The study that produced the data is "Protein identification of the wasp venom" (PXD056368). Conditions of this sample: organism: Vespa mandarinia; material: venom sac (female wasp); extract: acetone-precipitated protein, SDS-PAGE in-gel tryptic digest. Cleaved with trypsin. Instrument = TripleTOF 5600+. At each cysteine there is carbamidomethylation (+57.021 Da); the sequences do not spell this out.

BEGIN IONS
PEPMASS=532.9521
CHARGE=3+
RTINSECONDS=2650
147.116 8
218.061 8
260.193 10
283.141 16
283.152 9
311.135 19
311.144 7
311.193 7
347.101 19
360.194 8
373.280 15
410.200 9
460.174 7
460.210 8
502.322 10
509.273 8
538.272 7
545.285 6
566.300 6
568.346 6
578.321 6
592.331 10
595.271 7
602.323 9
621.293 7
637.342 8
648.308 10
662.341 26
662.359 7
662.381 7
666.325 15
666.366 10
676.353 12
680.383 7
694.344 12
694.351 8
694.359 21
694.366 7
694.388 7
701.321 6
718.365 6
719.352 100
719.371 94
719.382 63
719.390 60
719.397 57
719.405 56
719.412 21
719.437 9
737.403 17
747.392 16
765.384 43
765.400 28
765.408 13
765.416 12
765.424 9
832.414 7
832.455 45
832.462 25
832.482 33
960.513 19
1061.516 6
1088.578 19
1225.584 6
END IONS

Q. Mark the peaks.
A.
260.19,y2 +LK
373.28,y3 +L
502.32,y4 +E
662.36,y5 +C
719.37,y6 +G
360.19,y6²⁺
832.46,y7 +I
960.51,y9 +GA
1088.58,y11 +GA
311.14,b2 +YF
410.20,b3 +V
509.27,b4 +V
566.30,b5 +G
637.34,b6 +A
694.36,b7 +G
765.40,b8 +A
676.35,b7-H2O
747.39,b8-H2O
283.14,a2
666.37,a7
737.40,a8
347.10,int. GCE

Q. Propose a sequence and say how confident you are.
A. YFVVGAGAIGCELLK - 0.99